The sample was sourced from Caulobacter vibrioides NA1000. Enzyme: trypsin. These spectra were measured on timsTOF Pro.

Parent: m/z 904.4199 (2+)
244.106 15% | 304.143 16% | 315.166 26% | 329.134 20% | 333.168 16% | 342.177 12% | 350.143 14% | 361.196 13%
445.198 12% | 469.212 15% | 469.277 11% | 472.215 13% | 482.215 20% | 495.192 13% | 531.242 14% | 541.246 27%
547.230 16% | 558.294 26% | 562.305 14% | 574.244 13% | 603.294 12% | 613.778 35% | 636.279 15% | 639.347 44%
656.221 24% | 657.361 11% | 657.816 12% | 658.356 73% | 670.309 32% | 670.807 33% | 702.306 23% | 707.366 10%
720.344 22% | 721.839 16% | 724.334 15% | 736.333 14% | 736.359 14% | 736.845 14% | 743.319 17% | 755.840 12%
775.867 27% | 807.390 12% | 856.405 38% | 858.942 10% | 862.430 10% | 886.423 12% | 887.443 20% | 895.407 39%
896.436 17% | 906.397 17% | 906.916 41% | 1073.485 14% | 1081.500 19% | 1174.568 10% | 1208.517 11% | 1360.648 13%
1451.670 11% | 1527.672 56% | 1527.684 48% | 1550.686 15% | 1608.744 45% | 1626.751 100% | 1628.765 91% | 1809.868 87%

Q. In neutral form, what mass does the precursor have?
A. The calculation (m/z − 1.00728) × 2 returns 1806.825 Da.

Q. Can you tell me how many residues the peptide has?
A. 17 residues long.

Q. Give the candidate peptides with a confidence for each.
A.
1) STATSSTTSQHHIMGVY | very high

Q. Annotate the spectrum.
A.
ion	m/z
b16	1626.75
b15	1527.68
b16-18	1608.74
prec-18^2	895.41
y7	856.41
b12^2	613.78
b13^2 13C	670.81
b13^2	670.31
y4	469.21
b7	636.28
y13^2	724.33
y12	1360.65
b15-17^2	755.84
b12-18	1208.52